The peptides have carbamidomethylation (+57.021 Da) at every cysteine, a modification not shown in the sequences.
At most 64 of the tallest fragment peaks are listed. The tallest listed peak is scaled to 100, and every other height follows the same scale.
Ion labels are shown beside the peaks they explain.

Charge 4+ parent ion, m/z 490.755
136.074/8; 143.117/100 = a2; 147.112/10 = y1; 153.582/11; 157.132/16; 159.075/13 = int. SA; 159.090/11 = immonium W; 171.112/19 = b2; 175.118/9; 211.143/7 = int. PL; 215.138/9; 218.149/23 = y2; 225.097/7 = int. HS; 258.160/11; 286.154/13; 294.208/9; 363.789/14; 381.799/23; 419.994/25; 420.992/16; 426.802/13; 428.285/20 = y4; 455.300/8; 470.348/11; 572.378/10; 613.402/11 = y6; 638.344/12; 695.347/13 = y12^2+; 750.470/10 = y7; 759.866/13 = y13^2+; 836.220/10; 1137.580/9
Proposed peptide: GISAIEN(deam)HSNWHGKPLAK, probability 50%; or GISAIENHSN(deam)WHGKPLAK, probability 35%; or other, probability 15%
Organism: Nitrospira moscoviensis

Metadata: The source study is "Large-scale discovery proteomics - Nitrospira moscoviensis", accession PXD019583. Taxonomy: Nitrospira moscoviensis. Experimental condition: run type: fraction series; strain: M-1; genome: NZ_CP011801.1; material: cells; medium: NOB mineral salts medium with nitrite; setting: membrane bioreactor, steady state; extract: soluble protein fraction, high pH reversed-phase fractionated; fraction: high pH fraction 5. Digestion of the proteins employed trypsin. Data were collected on Q Exactive.